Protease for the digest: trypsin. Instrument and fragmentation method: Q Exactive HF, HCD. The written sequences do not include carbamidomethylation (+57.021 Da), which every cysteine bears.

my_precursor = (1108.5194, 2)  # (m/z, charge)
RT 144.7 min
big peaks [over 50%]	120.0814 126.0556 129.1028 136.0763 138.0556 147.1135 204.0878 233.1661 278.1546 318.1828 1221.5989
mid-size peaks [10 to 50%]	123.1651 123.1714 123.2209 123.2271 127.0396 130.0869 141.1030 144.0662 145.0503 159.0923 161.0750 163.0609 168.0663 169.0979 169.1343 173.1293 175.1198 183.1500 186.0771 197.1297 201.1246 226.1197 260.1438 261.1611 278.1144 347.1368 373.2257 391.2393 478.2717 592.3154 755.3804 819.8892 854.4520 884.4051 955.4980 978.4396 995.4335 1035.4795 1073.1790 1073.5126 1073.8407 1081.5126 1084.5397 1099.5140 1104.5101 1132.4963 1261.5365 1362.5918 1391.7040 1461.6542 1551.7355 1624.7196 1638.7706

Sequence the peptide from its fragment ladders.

Precursor record: m/z 1108.5194 | charge 2+ | neutral mass 2215.024 Da.

The y ladder begins at 19.018 (water plus a proton) and is read from the C-terminus:
y1 147.1135: +128.0957 = K
y2 278.1546: +131.0411 = M
y3 391.2393: +113.0847 = L/I
y4 478.2717: +87.0324 = S
y5 592.3154: +114.0437 = N
y6 755.3804: +163.0650 = Y
y7 854.4520: +99.0716 = V
y8 955.4980: +101.0460 = T
y9 1084.5397: +129.0417 = E
y10 1221.5989: +137.0592 = H
y12 1391.7040: +170.1051 = a mass that would fit A + V, or G + L/I
y13 1551.7355: +160.0315 = C(+57.02)
y14 1638.7706: +87.0351 = S
MH+ - last y ion: 577.26 = a gap of unknown composition

Take a proton (1.007) as the start and read the b series from the N-terminus:
b2 261.1611: +260.1538 = a mass that would fit F + L/I
b3 318.1828: +57.0217 = G
b? 995.4335: +677.2507 = a gap of unknown composition
b? 1132.4963: +137.0628 = H
b? 1261.5365: +129.0402 = E
b? 1362.5918: +101.0553 = T
b? 1461.6542: +99.0624 = V
b? 1624.7196: +163.0654 = Y

Across the two ladders, b 318.1828 to the complement of y 1638.7706: 260.09 = a mass that would fit E + M

Combined: [260.1538 Da]G[260.09 Da]SC[170.1051 Da]HETVYNSLMK. These steps give only the mass of each gap. Any L could be I.

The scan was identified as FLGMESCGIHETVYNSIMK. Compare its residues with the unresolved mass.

260.1538 = FL (calculated 260.152)
260.09 = ME (calculated 260.083)
170.1051 = GI (calculated 170.106)
Total: 2215.011 Da calculated, 2215.024 Da from the precursor.

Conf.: 99%
Fragment matches:
120.0814: F immonium
129.1028: y1-H2O+
130.0869: y1-NH3+
136.0763: Y immonium
147.1135: y1+
173.1293: internal TV-CO
201.1246: internal TV
233.1661: a2+
260.1438: y2-H2O+
261.1611: b2+
278.1144: internal YN
278.1546: y2+
318.1828: b3+
373.2257: y3-H2O+
391.2393: y3+
478.2717: y4+
592.3154: y5+
755.3804: y6+
819.8892: y14++
854.4520: y7+
884.4051: y15++
955.4980: y8+
978.4396: y17++
995.4335: b9+
1084.5397: y9+
1099.5140: prec-H2O++
1132.4963: b10+
1221.5989: y10+
1261.5365: b11+
1362.5918: b12+
1391.7040: y12+
1461.6542: b13+
1551.7355: y13+
1624.7196: b14+
1638.7706: y14+